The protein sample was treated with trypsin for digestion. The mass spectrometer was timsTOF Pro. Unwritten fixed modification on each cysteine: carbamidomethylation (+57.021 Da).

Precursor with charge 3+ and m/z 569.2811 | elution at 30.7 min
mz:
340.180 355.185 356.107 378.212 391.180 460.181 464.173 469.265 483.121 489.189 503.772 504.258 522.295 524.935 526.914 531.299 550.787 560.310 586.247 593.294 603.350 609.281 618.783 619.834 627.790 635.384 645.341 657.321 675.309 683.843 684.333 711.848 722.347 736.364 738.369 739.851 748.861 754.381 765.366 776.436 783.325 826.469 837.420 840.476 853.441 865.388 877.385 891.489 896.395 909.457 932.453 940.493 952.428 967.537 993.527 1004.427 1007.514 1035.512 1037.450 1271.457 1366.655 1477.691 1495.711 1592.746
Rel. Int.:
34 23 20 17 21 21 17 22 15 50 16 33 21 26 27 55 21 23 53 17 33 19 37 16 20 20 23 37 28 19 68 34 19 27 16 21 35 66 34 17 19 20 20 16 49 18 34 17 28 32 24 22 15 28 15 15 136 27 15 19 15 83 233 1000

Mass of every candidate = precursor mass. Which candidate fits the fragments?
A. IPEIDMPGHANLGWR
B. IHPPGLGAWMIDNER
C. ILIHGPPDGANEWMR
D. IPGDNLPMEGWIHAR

Choice A (IPEIDMPGHANLGWR).

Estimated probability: 0.98
Assigned peaks: 1592.746 (y14); 1495.711 (y13); 1007.514 (y9); 1477.691 (y13-18); 531.299 (y4); 586.247 (int(PEIDM)); 853.441 (y7); 618.783 (y11-17^2+); 340.180 (b3); 504.258 (y9^2+); 675.309 (y12-17^2+); 645.341 (y5); 739.851 (y13-17^2+); 683.843 (y12^2+); 1366.655 (y12)